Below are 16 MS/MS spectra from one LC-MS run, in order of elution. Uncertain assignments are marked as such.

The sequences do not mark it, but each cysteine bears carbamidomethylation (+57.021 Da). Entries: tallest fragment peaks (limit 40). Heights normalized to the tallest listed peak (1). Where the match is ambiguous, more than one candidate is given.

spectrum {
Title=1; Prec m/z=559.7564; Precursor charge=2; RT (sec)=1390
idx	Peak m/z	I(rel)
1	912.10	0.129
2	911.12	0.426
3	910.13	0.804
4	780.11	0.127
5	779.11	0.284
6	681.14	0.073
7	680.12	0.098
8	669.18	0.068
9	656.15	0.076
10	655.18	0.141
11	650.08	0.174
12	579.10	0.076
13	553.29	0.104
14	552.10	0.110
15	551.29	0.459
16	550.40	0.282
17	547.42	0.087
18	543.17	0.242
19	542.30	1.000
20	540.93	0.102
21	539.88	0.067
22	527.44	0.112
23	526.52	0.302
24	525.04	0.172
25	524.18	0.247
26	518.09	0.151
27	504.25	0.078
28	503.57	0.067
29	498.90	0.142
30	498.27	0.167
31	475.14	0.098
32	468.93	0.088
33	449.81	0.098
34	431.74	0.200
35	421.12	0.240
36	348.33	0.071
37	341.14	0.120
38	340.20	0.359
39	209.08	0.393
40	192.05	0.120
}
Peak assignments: 449.81 -> y3 +FQR; 579.10 -> y4 +E; 650.08 -> y5 +A; 779.11 -> y6 +E; 910.13 -> y7 +M; 524.18 -> y8²⁺ +H; 209.08 -> b2 +AH; 340.20 -> b3 +M; 468.93 -> b4 +E; 539.88 -> b5 +A; 669.18 -> b6 +E; 550.40 -> precursor-H2O²⁺; 780.11 -> y6 isotope; 911.12 -> y7 isotope
First choice: AHMEAEFQR
Confidence in the match: 99%
Other contenders: none
Modified residues: none; Bond coverage: 6 of 8

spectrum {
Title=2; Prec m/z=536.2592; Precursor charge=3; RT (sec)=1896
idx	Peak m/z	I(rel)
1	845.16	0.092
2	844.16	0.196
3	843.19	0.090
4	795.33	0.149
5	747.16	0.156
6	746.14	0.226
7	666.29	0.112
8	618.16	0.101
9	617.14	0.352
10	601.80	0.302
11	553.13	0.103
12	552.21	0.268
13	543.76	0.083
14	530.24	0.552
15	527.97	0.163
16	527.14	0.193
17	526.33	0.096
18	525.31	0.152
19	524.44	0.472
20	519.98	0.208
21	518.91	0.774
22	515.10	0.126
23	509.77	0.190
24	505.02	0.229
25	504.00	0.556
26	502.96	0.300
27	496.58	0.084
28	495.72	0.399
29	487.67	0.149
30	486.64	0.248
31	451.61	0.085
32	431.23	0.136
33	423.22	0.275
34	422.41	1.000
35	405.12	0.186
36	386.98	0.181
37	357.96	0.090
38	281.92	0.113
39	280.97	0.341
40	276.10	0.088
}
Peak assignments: 276.10 -> y2 +EK; 405.12 -> y3 +E; 504.00 -> y4 +V; 617.14 -> y5 +L; 746.14 -> y6 +E; 502.96 -> b4; 431.23 -> b8²⁺; 495.72 -> b9²⁺ +E; 552.21 -> b10²⁺ +L; 601.80 -> b11²⁺ +V; 666.29 -> b12²⁺ +E; 843.19 -> b8-H2O; 486.64 -> b9-H2O²⁺; 530.24 -> precursor-H2O³⁺; 505.02 -> y4 isotope; 618.16 -> y5 isotope
First choice: QKMDETGAELVEEK
Confidence in the match: 90%
Other contenders: none
Modified residues: none; Bond coverage: 6 of 13

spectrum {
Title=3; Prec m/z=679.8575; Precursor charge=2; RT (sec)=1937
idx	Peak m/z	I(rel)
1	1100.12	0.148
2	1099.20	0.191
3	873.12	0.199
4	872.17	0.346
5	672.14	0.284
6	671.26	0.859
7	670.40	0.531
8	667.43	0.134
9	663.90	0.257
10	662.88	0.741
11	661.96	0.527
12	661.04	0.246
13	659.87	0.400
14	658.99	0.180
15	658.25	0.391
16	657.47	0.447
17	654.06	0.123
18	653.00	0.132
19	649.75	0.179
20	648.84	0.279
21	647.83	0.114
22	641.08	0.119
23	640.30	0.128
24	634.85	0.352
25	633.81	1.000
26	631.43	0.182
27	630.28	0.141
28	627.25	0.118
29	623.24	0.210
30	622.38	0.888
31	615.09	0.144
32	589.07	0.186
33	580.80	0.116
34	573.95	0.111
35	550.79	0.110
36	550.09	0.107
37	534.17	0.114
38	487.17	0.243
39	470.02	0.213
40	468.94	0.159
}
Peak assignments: 487.17 -> y4; 622.38 -> y11²⁺; 589.07 -> b5; 872.17 -> b8 +PAD; 1099.20 -> b10 +QV; 670.40 -> precursor-H2O²⁺; 873.12 -> b8 isotope; 1100.12 -> b10 isotope
First choice: DRGPYPADQVIK
Confidence in the match: 90%
Other contenders: none
Modified residues: none; Bond coverage: 4 of 11

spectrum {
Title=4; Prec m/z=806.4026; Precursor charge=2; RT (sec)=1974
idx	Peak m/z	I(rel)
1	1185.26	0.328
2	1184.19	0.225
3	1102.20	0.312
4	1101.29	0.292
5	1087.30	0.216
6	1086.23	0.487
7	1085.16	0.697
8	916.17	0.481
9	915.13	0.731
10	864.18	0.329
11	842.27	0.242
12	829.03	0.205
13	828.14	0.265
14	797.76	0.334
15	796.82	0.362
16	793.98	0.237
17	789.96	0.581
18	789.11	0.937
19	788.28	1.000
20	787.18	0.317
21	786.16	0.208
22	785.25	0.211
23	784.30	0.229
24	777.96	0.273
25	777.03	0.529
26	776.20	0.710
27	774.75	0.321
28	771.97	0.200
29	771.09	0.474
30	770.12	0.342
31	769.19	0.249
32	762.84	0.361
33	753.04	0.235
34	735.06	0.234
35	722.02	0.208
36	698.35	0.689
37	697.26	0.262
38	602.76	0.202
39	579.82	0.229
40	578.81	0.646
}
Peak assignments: 771.09 -> y7; 828.14 -> y8 +G; 915.13 -> y9 +S; 1085.16 -> y11 +GI; 1184.19 -> y12 +V; 697.26 -> b8; 784.30 -> b9 +S; 753.04 -> y7-H2O; 771.97 -> y7 isotope; 916.17 -> y9 isotope; 1086.23 -> y11 isotope
First choice: AGAEVVGISGDDVASHK
Confidence in the match: 90%
Other contenders: none
Modified residues: none; Bond coverage: 5 of 16

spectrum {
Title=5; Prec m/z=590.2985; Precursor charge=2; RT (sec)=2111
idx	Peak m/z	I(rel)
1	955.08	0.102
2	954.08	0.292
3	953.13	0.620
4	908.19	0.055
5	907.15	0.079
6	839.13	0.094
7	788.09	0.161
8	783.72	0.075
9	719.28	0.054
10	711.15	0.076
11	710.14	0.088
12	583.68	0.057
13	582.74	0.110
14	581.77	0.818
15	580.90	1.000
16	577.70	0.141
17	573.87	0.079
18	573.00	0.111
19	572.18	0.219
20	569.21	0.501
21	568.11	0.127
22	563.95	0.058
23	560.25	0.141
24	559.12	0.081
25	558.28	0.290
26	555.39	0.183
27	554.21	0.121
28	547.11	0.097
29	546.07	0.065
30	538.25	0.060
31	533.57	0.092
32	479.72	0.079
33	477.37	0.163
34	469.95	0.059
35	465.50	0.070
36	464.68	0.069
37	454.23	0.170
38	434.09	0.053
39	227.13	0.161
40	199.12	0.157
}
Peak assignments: 434.09 -> y4; 710.14 -> y6 +EF; 839.13 -> y7 +E; 953.13 -> y8 +N; 477.37 -> y8²⁺; 533.57 -> y9²⁺ +L; 227.13 -> b2 +IL; 469.95 -> b4 +NE; 563.95 -> y5-NH3; 199.12 -> a2; 954.08 -> y8 isotope
First choice: ILNEEFEASK
Confidence in the match: 99%
Other contenders: none
Modified residues: none; Bond coverage: 5 of 9

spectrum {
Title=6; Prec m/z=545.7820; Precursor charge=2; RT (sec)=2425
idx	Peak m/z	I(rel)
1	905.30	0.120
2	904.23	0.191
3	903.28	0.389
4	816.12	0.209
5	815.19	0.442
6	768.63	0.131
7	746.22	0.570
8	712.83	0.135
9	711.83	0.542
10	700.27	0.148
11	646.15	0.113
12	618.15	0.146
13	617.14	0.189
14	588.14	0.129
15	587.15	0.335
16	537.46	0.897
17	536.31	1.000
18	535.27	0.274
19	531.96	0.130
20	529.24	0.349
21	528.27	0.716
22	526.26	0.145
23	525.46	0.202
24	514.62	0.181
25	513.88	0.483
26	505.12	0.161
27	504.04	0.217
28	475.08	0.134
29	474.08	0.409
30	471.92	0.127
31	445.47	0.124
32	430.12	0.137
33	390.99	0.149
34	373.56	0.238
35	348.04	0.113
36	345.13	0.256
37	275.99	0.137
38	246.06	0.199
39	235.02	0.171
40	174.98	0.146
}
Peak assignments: 174.98 -> y1 +R; 246.06 -> y2 +A; 345.13 -> y3 +V; 474.08 -> y4 +E; 587.15 -> y5 +L; 700.27 -> y6 +L; 815.19 -> y7 +D; 275.99 -> b2 +M[Oxidation]Q; 390.99 -> b3 +D; 504.04 -> b4 +L; 617.14 -> b5 +L; 746.22 -> b6 +E; 536.31 -> precursor-H2O²⁺; 475.08 -> y4 isotope; 588.14 -> y5 isotope; 816.12 -> y7 isotope
First choice: M[Oxidation]QDLLEVAR
Confidence in the match: 99%
Other contenders: none
Modified residues: oxidation on M1; Bond coverage: 7 of 8

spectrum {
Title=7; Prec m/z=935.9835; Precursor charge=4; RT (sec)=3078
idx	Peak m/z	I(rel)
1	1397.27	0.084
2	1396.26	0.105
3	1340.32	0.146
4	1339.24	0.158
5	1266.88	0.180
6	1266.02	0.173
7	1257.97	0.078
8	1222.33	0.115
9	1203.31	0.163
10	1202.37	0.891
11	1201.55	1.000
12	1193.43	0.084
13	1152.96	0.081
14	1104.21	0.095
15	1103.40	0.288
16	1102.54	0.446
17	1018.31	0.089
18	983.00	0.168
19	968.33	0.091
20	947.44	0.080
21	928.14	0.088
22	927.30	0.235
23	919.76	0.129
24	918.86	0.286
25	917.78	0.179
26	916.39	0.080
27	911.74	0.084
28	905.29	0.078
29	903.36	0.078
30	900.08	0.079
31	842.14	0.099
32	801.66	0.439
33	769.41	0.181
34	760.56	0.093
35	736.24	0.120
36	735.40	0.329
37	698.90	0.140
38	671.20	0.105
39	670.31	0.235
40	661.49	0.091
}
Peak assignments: 842.14 -> y8; 1396.26 -> y13; 911.74 -> y17²⁺; 947.44 -> y18²⁺ +A; 983.00 -> y19²⁺ +A; 1018.31 -> y20²⁺ +A; 1102.54 -> y22²⁺ +PA; 735.40 -> y22³⁺; 1152.96 -> y23²⁺ +T; 1201.55 -> y24²⁺ +P; 801.66 -> y24³⁺; 1266.02 -> y25²⁺ +E; 1339.24 -> b12; 670.31 -> b12²⁺; 1340.32 -> b12 isotope; 1397.27 -> y13 isotope
First choice: [Acetyl]-AEESKKPEVAVEPTPAAAAEVVVPEAEKPAETPAEK
Confidence in the match: 90%
Other contenders: none
Modified residues: acetylation on the N-terminus; Bond coverage: 10 of 35

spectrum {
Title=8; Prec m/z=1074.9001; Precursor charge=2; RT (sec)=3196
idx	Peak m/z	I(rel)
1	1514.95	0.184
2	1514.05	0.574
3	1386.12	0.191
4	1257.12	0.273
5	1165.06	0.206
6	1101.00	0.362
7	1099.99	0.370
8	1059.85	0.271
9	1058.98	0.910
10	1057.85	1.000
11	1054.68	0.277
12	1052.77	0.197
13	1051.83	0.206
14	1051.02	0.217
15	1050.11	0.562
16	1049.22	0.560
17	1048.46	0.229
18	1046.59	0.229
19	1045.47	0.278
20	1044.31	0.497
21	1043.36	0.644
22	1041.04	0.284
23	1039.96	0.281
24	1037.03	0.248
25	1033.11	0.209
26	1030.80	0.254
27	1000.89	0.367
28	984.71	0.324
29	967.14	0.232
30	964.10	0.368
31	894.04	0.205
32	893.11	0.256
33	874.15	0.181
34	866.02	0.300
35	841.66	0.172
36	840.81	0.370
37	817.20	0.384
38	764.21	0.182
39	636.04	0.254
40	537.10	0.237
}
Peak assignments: 1099.99 -> y9; 537.10 -> b4; 636.04 -> b5 +V; 764.21 -> b7 +GA; 893.11 -> b8 +E; 1049.22 -> b10 +GV
First choice: DYEEVGAEGVEGEDDDEEY
Confidence in the match: 90%
Other contenders: none
Modified residues: none; Bond coverage: 5 of 18

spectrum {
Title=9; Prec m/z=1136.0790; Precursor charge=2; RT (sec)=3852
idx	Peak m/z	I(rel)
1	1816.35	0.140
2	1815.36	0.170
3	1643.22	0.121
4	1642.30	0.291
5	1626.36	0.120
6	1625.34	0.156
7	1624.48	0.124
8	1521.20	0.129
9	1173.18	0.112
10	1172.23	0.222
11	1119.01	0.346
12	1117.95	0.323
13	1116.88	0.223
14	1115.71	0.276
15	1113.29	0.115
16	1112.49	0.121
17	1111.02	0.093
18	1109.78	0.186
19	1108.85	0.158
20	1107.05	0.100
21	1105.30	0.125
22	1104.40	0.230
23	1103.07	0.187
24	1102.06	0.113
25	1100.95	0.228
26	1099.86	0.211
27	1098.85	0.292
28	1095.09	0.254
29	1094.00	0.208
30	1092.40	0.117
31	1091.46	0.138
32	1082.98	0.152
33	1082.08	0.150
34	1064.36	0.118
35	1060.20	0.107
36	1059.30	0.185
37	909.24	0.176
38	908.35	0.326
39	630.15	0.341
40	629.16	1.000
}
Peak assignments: 629.16 -> y7; 1059.30 -> y11; 1172.23 -> y12 +I; 908.35 -> y18²⁺; 1624.48 -> b15-H2O; 630.15 -> y7 isotope; 1060.20 -> y11 isotope; 1173.18 -> y12 isotope
First choice: LNVEPSSCLVIEDSVPGVTAGK
Confidence in the match: 60%
Other contenders: none

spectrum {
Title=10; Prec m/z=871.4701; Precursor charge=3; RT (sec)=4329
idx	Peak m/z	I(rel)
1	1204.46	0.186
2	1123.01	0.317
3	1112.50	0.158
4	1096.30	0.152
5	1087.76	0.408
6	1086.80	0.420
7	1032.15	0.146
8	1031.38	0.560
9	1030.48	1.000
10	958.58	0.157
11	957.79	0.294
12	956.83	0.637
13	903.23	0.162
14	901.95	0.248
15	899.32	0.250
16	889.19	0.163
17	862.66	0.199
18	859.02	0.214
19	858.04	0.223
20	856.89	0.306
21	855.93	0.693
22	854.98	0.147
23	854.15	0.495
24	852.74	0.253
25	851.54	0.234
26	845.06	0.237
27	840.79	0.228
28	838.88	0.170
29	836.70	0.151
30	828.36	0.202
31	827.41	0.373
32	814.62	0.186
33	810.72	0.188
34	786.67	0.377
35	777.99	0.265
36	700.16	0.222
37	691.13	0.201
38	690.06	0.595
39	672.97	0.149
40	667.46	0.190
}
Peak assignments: 777.99 -> y16²⁺; 855.93 -> y18²⁺ +GV; 956.83 -> y20²⁺ +DS; 1030.48 -> y21²⁺ +F; 1123.01 -> y23²⁺ +AI; 786.67 -> y24³⁺ +I; 852.74 -> y26³⁺ +VV; 827.41 -> y17²⁺ or b18²⁺
First choice: GVVIAIFDSGVDPAAAGLQVTSDGKPK
Confidence in the match: 90%
Other contenders: none
Modified residues: none; Bond coverage: 7 of 26

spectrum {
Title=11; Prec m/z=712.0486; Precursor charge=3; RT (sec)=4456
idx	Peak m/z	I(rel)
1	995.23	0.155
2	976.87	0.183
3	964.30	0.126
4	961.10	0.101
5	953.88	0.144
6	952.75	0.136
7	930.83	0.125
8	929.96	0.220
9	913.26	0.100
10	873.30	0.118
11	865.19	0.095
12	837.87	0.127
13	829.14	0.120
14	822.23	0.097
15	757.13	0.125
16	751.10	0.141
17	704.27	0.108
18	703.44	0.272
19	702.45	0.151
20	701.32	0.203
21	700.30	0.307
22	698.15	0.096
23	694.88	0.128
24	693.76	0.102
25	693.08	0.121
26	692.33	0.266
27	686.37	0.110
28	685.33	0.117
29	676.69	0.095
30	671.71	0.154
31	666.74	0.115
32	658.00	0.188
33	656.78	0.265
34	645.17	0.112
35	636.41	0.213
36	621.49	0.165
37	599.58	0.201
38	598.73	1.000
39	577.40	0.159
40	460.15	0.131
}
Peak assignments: 460.15 -> y4; 751.10 -> y6 +YQ; 822.23 -> y7 +A; 964.30 -> y9 +AA; 621.49 -> b11²⁺; 656.78 -> b12²⁺ +A; 692.33 -> b13²⁺ +A; 837.87 -> b15²⁺ +YQ; 873.30 -> b16²⁺ +A; 929.96 -> b17²⁺ +L
First choice: RFPTLQNELAAAAYQALEK
Confidence in the match: 90%
Other contenders: none
Modified residues: none; Bond coverage: 7 of 18

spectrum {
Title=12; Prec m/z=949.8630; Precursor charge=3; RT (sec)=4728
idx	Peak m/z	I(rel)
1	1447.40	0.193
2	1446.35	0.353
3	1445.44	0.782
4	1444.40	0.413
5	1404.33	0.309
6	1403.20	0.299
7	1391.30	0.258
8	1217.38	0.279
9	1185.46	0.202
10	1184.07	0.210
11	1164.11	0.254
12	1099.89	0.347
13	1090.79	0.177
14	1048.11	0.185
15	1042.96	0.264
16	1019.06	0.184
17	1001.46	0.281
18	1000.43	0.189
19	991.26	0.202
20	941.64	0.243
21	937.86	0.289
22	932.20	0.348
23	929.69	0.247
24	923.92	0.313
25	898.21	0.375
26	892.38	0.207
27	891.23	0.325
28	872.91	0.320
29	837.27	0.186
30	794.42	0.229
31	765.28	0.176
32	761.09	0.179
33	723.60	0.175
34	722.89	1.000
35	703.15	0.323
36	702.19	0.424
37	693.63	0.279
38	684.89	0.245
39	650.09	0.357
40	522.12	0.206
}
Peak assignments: 522.12 -> y4; 650.09 -> y5 +Q; 891.23 -> y7 +QI; 1444.40 -> y12; 722.89 -> y12²⁺; 702.19 -> b13²⁺; 1042.96 -> b19²⁺; 1099.89 -> b20²⁺ +I; 1164.11 -> b21²⁺ +Q; 1185.46 -> b11-H2O; 872.91 -> b16²⁺ or y15²⁺; 929.69 -> y16²⁺ or b17²⁺; 892.38 -> y7 isotope
First choice: LPAKPQNIQNVSIPEDLVQIQAYLR
Confidence in the match: 90%
Other contenders: none
Modified residues: none; Bond coverage: 5 of 24

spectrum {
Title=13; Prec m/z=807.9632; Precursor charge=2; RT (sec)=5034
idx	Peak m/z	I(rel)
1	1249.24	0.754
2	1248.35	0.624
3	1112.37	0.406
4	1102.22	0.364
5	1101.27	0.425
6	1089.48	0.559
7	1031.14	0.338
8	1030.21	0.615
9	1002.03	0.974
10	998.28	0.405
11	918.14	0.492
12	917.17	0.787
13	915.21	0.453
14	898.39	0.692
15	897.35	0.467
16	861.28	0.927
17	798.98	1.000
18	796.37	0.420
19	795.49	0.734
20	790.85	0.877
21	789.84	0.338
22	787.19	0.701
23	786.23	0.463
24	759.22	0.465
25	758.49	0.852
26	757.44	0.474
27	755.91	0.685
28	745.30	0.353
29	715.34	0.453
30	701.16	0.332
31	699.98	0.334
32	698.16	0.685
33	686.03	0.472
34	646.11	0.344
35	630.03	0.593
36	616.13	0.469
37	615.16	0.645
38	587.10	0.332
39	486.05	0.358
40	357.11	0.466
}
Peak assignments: 357.11 -> y3 +PLK; 646.11 -> y6 +AAF; 745.30 -> y7 +V; 917.17 -> y9 +GD; 1030.21 -> y10 +I; 1101.27 -> y11 +A; 1248.35 -> y12 +F; 758.49 -> y15²⁺ +PGI; 698.16 -> b7; 486.05 -> y4-H2O or a5; 798.98 -> precursor-H2O²⁺; 918.14 -> y9 isotope; 1031.14 -> y10 isotope; 1102.22 -> y11 isotope
First choice: VPGIFAIGDVAAFPLK
Confidence in the match: 99%
Other contenders: none
Modified residues: none; Bond coverage: 8 of 15

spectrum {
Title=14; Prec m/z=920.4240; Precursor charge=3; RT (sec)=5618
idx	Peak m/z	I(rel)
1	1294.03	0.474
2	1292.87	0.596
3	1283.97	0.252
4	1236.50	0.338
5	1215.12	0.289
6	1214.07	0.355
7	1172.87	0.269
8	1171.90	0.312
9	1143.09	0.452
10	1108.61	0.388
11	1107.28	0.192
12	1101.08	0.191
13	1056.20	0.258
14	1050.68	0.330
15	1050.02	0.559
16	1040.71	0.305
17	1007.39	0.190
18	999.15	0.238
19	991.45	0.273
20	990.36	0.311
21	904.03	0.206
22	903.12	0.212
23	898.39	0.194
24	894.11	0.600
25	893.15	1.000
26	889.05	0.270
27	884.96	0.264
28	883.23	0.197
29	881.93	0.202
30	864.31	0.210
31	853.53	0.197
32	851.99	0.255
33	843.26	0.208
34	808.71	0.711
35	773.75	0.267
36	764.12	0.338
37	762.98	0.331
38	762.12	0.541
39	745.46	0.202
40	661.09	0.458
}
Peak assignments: 661.09 -> y5; 762.12 -> y6 +T; 893.15 -> y7 +M; 1056.20 -> y8 +Y; 808.71 -> b15²⁺; 999.15 -> b18²⁺ +SYM; 1050.02 -> b19²⁺ +T; 1107.28 -> b20²⁺ +D; 1171.90 -> b21²⁺ +E; 1236.50 -> b22²⁺ +E; 1292.87 -> b23²⁺ +I; 990.36 -> b18-H2O²⁺; 1283.97 -> b23-H2O²⁺; 843.26 -> y15²⁺ or b16-H2O²⁺; 762.98 -> y6 isotope; 894.11 -> y7 isotope
First choice: YITDEMLHAAAESLASYMTDEEIR
Confidence in the match: 90%
Other contenders: none
Modified residues: none; Bond coverage: 9 of 23

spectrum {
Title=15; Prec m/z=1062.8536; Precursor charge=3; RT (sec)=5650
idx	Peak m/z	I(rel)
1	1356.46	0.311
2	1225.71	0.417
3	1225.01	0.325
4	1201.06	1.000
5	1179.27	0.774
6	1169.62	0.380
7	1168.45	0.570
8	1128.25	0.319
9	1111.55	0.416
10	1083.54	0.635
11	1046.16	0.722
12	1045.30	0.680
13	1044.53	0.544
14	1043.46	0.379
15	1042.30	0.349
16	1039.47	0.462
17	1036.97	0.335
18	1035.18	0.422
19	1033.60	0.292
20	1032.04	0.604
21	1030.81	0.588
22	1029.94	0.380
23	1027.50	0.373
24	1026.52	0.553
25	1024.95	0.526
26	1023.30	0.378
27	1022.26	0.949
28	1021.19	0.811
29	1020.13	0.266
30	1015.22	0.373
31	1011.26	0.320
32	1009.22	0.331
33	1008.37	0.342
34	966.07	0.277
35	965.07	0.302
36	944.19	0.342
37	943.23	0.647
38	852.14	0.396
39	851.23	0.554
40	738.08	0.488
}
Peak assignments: 738.08 -> y6; 851.23 -> y7 +L; 1021.19 -> y9 +GI; 1029.94 -> y19²⁺; 1111.55 -> y20²⁺ +Y; 1033.60 -> y27³⁺; 1128.25 -> b9; 1083.54 -> b19²⁺; 1168.45 -> b21²⁺ +GI; 1225.01 -> b22²⁺ +L; 1356.46 -> b24²⁺ +FD
First choice: SVTYNREDYPDPEALSSQLGILFDDLTK
Confidence in the match: 90%
Other contenders: none
Modified residues: none; Bond coverage: 7 of 27

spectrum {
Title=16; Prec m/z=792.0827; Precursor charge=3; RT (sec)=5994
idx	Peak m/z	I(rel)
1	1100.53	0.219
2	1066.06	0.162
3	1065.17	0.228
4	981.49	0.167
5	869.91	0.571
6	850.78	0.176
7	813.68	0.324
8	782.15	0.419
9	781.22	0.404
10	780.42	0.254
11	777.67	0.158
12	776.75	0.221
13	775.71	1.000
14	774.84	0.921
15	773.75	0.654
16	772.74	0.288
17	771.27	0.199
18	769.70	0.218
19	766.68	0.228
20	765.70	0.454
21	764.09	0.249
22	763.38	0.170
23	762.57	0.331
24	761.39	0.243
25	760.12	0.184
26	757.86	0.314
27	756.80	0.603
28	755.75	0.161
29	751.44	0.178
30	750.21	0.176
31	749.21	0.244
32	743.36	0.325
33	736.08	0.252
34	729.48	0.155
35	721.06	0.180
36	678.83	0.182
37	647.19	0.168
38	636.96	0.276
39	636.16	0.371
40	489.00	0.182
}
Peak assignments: 489.00 -> y4; 636.16 -> y5 +F; 749.21 -> y6 +I; 756.80 -> b13²⁺; 813.68 -> b14²⁺ +L; 869.91 -> b15²⁺ +I; 1065.17 -> b18²⁺ +FNE; 1100.53 -> b19²⁺ +A
First choice: IEIDDPQIQAIEFLIFNEAR
Confidence in the match: 90%
Other contenders: none
Modified residues: none; Bond coverage: 6 of 19

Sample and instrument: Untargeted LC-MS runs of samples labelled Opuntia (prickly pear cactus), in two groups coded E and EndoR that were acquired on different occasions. enzyme=trypsin. Fragmentation technique: CID. Fragment m/z values are accurate only to about 0.5.